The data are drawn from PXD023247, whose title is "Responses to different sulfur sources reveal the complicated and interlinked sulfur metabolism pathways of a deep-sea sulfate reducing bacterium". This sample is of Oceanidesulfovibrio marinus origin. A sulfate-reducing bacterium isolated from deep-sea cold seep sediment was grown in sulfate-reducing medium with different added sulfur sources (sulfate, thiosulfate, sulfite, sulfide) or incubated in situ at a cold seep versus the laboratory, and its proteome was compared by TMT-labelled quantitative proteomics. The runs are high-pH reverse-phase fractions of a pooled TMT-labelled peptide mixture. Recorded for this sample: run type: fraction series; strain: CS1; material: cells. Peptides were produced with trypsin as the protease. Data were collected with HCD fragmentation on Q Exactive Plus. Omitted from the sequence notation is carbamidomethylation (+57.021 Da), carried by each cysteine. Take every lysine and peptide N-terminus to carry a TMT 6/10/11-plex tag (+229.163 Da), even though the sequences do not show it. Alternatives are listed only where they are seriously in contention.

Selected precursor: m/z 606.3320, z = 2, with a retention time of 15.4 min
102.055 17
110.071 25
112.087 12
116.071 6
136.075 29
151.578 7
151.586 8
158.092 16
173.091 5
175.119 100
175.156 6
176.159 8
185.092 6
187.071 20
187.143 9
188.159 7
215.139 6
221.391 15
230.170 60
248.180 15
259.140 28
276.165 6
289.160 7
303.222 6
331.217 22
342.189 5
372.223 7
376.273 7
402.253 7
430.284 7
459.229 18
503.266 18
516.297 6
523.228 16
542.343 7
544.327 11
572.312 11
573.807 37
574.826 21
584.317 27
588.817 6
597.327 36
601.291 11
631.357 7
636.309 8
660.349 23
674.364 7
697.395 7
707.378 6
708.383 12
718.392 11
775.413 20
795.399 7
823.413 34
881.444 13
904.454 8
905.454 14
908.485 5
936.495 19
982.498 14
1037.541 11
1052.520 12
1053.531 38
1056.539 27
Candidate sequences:
1. TANSGYLTR 0.99
Explained intensity: 43% | From protein: DNA-directed RNA polymerase subunit beta' (rpoC, A0A6P1ZI03) | Location: 784-792 | Species: Oceanidesulfovibrio marinus | Precursor neutral mass: 1210.649 Da | Residues the ladder does not order: S4-G5
Peak labels: 175.119 is y1; 276.165 is y2; 881.444 is y8; 331.217 is b1; 402.253 is b2; 516.297 is b3; 660.349 is b5; 823.413 is b6; 936.495 is b7; 1037.541 is b8; 158.092 is y1-NH3; 259.140 is y2-NH3; 372.223 is y3-NH3; 303.222 is a1; 597.327 is prec-H2O++; 112.087 is R-NH3 immonium; 136.075 is Y immonium; 230.170 is intact tag
Apparently also in the isolation window: TVNSSGEATTISM[+15.9949]GGR [z=3] - 289.160 is y3; 430.284 is b2; 523.228 is y5; 544.327 is b3; 631.357 is b4; 636.309 is y6; 718.392 is b5; 775.413 is b6; 904.454 is b7